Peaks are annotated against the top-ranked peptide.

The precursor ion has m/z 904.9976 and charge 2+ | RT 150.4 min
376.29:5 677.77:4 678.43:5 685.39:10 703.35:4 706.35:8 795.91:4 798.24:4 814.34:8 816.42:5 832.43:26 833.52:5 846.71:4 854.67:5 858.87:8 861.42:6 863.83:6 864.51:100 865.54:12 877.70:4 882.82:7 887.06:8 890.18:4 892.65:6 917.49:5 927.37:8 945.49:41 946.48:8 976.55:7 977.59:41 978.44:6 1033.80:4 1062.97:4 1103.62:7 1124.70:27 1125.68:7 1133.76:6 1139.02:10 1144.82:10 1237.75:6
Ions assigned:
| m/z | ion |
|---|---|
| 864.51 | y5 |
| 977.59 | y6 |
| 945.49 | b8 |
| 1124.70 | y7 |
| 832.43 | b7 |
| 865.54 | y5 isotope |
| 685.39 | b6 |
| 814.34 | b7-H2O |
| 946.48 | b8 isotope |
| 1125.68 | y7 isotope |
| 978.44 | y6 isotope |
| 1237.75 | y8 |
| 833.52 | b7 isotope |
| 376.29 | y1 |
| 917.49 | a8 |
Best hit: EELEALFLPYDLK[+229.1629] (90%)
PTMs: a TMT 6/10/11-plex tag on K13
Theoretical neutral mass: 1807.9811 Da
Matched intensity: 67%
Bonds covered: 5 of 12
Residues the ladder does not order: E1-A5, P9-L12

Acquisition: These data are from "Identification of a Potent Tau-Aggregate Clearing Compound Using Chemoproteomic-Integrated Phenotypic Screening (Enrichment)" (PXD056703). The sample was prepared from Homo sapiens. Conditions of this sample: strain: SH-SY5Y; material: cell lysate; extract: streptavidin enrichment of probe-labelled proteins. Peptides were produced with trypsin as the protease. Spectra from Orbitrap Fusion Lumos, fragmentation method CID. Fragments were measured at unit resolution, so match them within 0.5 m/z.